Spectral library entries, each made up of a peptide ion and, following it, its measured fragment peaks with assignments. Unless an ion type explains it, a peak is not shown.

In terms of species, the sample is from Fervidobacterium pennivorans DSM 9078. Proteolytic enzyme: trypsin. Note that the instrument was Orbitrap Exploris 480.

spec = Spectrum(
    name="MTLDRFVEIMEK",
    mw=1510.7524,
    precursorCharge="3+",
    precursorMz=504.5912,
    mzs=np.array([120.081,129.102,130.086,147.113,205.101,233.096,258.145,276.155,407.196,520.280,526.282,583.798,640.339,649.323,690.864,1105.570]),
    intensities=np.array([0.915,0.778,0.579,1.000,0.534,0.276,0.582,0.490,0.445,0.196,0.181,0.201,0.709,0.156,0.923,0.389]),
    label=["Imm-F","y1-H2O","y1-NH3","y1","a2","b2","y2-H2O","y2","y3","y4","y8++","y9++","y10++","y5","y11++","b9"]
)
Confidence in the match: 99%

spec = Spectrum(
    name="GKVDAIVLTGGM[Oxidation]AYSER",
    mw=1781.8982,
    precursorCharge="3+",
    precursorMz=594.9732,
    mzs=np.array([136.076,169.097,175.119,186.124,286.140,300.157,391.193,399.224,400.222,471.256,554.256,584.340,625.294,655.414,683.409,765.352,796.497,822.373,829.351,886.372,923.422,987.419,1036.506]),
    intensities=np.array([0.186,0.181,0.389,0.381,0.241,0.166,0.488,0.309,0.174,0.223,0.783,0.793,0.970,0.198,1.000,0.297,0.230,0.822,0.243,0.764,0.746,0.503,0.191]),
    label=["Imm-Y","b2-NH3","y1","b2","VDA internal","DAI internal","y3","VDAI internal","b4","b5","y4","b6","y5","a7","b7","y7-CH4SO","b8","y8-CH4SO","y7","y8","y9-CH4SO","y9","y10-CH4SO"]
)
Confidence in the match: 99%

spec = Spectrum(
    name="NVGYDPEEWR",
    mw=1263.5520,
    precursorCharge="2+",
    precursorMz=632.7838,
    mzs=np.array([136.076,175.120,186.124,214.118,271.141,343.188,361.197,716.336,831.367,994.428,1051.449]),
    intensities=np.array([0.348,0.180,1.000,0.352,0.070,0.089,0.126,0.839,0.102,0.074,0.527]),
    label=["Imm-Y","y1","a2","b2","b3","y2-H2O","y2","y5","y6","y7","y8"]
)
Confidence in the match: 99%

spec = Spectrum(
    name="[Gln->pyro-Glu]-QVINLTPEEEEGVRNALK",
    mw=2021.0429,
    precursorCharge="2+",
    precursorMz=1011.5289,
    mzs=np.array([129.102,147.113,200.139,215.139,228.134,296.196,324.191,329.182,410.240,438.234,523.325,551.319,601.378,634.356,635.340,652.367,685.849,736.376,757.466,886.508,1002.521,1015.556,1273.646,1352.679,1353.652,1370.692,1471.739,1584.820]),
    intensities=np.array([0.037,0.064,0.041,0.033,0.280,0.053,0.122,0.074,0.056,0.326,0.035,0.310,0.035,0.029,0.100,0.180,0.289,0.079,0.059,0.049,0.046,0.060,0.034,0.062,0.066,1.000,0.252,0.046]),
    label=["y1-H2O","y1","IN-CO internal","LT internal","IN internal","a3","b3","NLT internal","a4","b4","a5","b5","y5","b6-H2O","b6-NH3","b6","y12++","y13++","y7","y8","parent-H2O++","y9","y11","y12-H2O","y12-NH3","y12","y13","y14"]
)
Confidence in the match: 99%

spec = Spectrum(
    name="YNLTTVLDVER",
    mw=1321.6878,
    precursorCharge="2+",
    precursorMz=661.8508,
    mzs=np.array([136.076,175.119,278.113,403.230,631.338,831.458,932.504,1045.586]),
    intensities=np.array([1.000,0.156,0.371,0.096,0.148,0.277,0.372,0.240]),
    label=["Imm-Y","y1","b2","y3","y5","y7","y8","y9"]
)
Confidence in the match: 99%